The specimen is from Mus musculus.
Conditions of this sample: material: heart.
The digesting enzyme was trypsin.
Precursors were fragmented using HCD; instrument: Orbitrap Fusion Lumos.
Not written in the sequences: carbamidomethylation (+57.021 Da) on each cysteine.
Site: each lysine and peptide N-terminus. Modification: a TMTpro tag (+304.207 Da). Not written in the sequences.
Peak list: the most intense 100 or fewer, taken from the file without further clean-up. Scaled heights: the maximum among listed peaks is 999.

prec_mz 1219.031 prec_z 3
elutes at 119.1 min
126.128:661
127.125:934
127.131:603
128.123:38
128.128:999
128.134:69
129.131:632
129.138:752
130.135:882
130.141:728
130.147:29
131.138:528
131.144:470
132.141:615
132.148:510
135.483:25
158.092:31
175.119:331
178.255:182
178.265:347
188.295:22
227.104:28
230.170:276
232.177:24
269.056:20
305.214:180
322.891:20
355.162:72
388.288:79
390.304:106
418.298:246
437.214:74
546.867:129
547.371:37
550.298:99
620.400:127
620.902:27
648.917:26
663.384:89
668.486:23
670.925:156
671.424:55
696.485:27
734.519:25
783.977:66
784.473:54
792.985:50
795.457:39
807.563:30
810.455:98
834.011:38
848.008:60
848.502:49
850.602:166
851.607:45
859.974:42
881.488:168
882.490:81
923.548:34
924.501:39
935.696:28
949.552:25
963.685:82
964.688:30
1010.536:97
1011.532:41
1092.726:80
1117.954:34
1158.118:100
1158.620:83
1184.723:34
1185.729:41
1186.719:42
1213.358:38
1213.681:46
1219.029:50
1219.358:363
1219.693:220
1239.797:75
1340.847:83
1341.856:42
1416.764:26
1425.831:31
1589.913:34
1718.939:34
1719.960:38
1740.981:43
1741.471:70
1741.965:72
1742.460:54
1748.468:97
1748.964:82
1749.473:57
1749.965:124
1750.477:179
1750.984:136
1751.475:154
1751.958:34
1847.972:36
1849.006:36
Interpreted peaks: 175.119 (y1 +R) | 437.214 (y3 +FD) | 550.298 (y4 +L) | 663.384 (y5 +L) | 810.455 (y6 +F) | 881.488 (y7 +A) | 1010.536 (y8 +E) | 1589.913 (y10 +FK) | 795.457 (y10 2+) | 1718.939 (y11 +E) | 859.974 (y11 2+) | 1847.972 (y12 +E) | 924.501 (y12 2+) | 1158.118 (y16 2+) | 418.298 (b1 +I) | 850.602 (b2 +K) | 963.685 (b3 +I) | 1092.726 (b4 +E) | 546.867 (b4 2+) | 1239.797 (b5 +F) | 620.400 (b5 2+) | 1340.847 (b6 +T) | 670.925 (b6 2+) | 783.977 (b8 2+ +PE) | 848.008 (b9 2+ +Q) | 1740.981 (b21 2+) | 158.092 (y1-NH3) | 390.304 (a1) | 935.696 (a3) | 1213.358 (precursor-NH3 3+) | 1219.029 (precursor 3+) | 227.104 (int(PE)) | 355.162 (int(PEQ)) | 305.214 (intact tag) | 126.128 (tag reporter) | 127.125 (tag reporter) | 127.131 (tag reporter) | 128.123 (tag reporter) | 128.128 (tag reporter) | 128.134 (tag reporter) | 129.131 (tag reporter) | 129.138 (tag reporter) | 130.135 (tag reporter) | 130.141 (tag reporter) | 130.147 (tag reporter) | 131.138 (tag reporter) | 131.144 (tag reporter) | 132.141 (tag reporter) | 132.148 (tag reporter) | 547.371 (b4 2+ iso1) | 620.902 (b5 2+ iso1) | 671.424 (b6 2+ iso1) | 784.473 (b8 2+ iso1) | 848.502 (b9 2+ iso1) | 851.607 (b2 iso1) | 882.490 (y7 iso1) | 964.688 (b3 iso1) | 1011.532 (y8 iso1) | 1158.620 (y16 2+ iso1) | 1341.856 (b6 iso1) | 1741.471 (b21 2+ iso1) | 1741.965 (b21 2+ iso2) | 1742.460 (b21 2+ iso3)
Candidate peptides:
1. IKIEFTPEQIEEFKEAFLLFDR [0.99]
PTMs: only the fixed ones
Molecular formula: C154[13C]21H271N31[15N]6O46
Monoisotopic mass: 3654.0531 Da
Matched intensity: 80%
Bonds covered: 18 of 21
Source protein: Myosin light chain 3 (Myl3, P09542)
Residues: 51-72
Species: Mus musculus
Observed mass: 3654.071 Da
Residues the ladder does not order: P7-E8, F13-K14, F20-D21